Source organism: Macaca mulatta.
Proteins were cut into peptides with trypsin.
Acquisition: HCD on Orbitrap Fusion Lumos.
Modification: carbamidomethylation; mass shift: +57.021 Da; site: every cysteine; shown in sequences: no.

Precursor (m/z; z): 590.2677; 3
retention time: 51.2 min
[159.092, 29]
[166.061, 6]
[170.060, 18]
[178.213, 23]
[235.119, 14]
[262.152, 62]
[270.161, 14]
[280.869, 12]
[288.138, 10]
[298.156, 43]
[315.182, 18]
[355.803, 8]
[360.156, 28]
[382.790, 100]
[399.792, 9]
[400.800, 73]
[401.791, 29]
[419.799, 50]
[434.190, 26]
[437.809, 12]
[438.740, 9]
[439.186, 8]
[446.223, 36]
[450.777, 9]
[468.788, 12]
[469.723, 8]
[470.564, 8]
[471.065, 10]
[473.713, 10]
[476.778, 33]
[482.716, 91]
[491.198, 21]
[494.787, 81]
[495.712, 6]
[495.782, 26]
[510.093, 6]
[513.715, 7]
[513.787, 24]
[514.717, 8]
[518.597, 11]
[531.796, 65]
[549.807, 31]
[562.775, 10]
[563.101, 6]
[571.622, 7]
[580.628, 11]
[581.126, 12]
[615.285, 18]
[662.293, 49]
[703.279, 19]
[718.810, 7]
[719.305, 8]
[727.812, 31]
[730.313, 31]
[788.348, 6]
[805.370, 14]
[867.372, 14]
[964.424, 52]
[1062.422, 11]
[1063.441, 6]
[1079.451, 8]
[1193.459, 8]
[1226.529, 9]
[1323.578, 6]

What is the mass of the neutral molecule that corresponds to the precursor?
Take the m/z, subtract 1.00728, multiply what remains by 3, and you get 1767.781 Da.

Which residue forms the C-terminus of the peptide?
Arginine (R)

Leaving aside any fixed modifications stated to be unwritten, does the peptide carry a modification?
Modifications to report: none.

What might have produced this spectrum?
WKMPFDPHDTHDSR - 99%

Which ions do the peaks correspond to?
159.09 → Imm-W
235.12 → PH internal
262.15 → y2
298.16 → b2-NH3
315.18 → b2
360.16 → y3-NH3
434.19 → y7^2
446.22 → b3
473.71 → y8-H2O^2
482.72 → y8^2
491.20 → MPFD internal
615.29 → y5
662.29 → y11^2
703.28 → PHDTHD internal
718.81 → y12-H2O^2
719.31 → y12-H2O^2 isotope
727.81 → y12^2
730.31 → y6
788.35 → b6-NH3
805.37 → b6
867.37 → y7
964.42 → y8
1062.42 → y9-NH3
1079.45 → y9
1226.53 → y10
1323.58 → y11

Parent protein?
Serpin domain-containing protein (EGK_18506, A0A5K1UMZ5), residues 242 to 255; number of other genes with the same peptide: 1.

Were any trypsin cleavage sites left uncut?
Missed sites: 1, after K2.